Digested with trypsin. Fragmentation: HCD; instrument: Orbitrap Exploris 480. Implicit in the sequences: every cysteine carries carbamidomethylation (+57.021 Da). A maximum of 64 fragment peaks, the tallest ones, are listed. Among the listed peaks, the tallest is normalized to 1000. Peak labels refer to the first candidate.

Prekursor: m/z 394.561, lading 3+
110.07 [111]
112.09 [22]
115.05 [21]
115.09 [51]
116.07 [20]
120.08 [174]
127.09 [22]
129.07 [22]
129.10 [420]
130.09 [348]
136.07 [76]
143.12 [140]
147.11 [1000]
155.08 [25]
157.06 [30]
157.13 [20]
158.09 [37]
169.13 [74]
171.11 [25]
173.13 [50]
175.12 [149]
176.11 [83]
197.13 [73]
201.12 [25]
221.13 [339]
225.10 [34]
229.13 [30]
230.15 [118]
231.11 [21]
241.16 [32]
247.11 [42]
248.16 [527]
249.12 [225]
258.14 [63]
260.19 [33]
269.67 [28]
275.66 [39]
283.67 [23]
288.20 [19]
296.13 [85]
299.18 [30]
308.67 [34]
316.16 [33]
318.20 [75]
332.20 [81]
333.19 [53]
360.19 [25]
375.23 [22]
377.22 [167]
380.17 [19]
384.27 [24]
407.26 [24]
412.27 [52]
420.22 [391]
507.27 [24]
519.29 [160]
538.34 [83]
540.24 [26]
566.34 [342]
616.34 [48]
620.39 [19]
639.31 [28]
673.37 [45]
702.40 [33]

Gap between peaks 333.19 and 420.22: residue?
Observed 87.03, residue mass 87.03, matched to serine (S).

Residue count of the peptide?
12 amino acid residues.

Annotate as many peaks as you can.
mz,ion
112.09,imm. R-NH3
129.07,b2+
158.09,y1-NH3+
175.12,y1+
229.13,y2-NH3+
283.67,b6++
299.18,b3+
308.67,y6++
316.16,y3-NH3+
332.20,b7++
333.19,y3+
384.27,a4+
412.27,b4+
420.22,y4+
519.29,y5+
538.34,a6+
566.34,b6+
616.34,y6+
673.37,y7+

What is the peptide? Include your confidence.
GAR(me)LPGPVSSAR, probable

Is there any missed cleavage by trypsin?
No site was missed.

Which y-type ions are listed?
y1, y3, y4, y5, y6 and y7.